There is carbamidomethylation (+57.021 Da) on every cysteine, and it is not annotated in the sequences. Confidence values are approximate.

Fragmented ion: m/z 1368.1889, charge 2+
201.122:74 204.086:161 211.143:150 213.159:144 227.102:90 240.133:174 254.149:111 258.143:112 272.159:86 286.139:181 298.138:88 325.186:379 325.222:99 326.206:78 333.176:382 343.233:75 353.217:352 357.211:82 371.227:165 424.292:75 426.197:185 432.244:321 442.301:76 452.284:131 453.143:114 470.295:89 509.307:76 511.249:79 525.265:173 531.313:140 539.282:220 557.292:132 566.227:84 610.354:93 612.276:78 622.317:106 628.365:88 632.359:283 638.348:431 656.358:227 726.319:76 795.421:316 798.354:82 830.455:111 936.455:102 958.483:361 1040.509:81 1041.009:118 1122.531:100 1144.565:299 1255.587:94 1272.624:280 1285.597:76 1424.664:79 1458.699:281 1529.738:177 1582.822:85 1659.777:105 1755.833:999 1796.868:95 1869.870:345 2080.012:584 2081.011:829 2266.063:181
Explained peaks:
| m/z | ion |
|---|---|
| 333.176 | y3 +GEK |
| 432.244 | y4 +V |
| 531.313 | y5 +V |
| 632.359 | y6 +T |
| 795.421 | y7 +Y |
| 958.483 | y8 +Y |
| 1144.565 | y9 +W |
| 1272.624 | y10 +Q |
| 1458.699 | y11 +W |
| 1529.738 | y12 +A |
| 1755.833 | y14 +PE |
| 1869.870 | y15 +N |
| 2080.012 | y17 +PI |
| 1040.509 | y17^2+ |
| 2266.063 | y19 +GE |
| 213.159 | b2 +VL |
| 371.227 | b4 +GT |
| 470.295 | b5 +V |
| 656.358 | b7 +GE |
| 258.143 | y2-18 |
| 1255.587 | y10-17 |
| 353.217 | b4-18 |
| 452.284 | b5-18 |
| 509.307 | b6-18 |
| 638.348 | b7-18 |
| 343.233 | a4 |
| 442.301 | a5 |
| 628.365 | a7 |
| 201.122 | internal TV |
| 211.143 | internal PI |
| 227.102 | internal EP |
| 254.149 | internal LGT-18 |
| 272.159 | internal LGT |
| 286.139 | internal VGE |
| 298.138 | internal PEA |
| 325.186 | internal PIN |
| 357.211 | internal TVVG |
| 612.276 | internal PEAWQ |
| 622.317 | internal PINPEA |
| 798.354 | internal PEAWQW |
| 1041.009 | y17^2+ 13C |
| 2081.011 | y17 13C |
Assignment: VLGTVGEPINPEAWQWYYTVVGEK
Reliability: very strong
Other candidates: n/a
Elemental formula: C129H187N29O37 | Calculated monoisotopic mass: 2734.3643 Da | Error: -0.4 ppm | Cleavages seen: 16 of 23 | Taxon: Sparus aurata

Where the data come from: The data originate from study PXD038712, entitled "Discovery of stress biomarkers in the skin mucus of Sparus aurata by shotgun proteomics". The origin of the sample is Sparus aurata. Recorded for this sample: material: skin mucus; treatment: hypoxia. Protease: trypsin. MS/MS acquired on Q Exactive.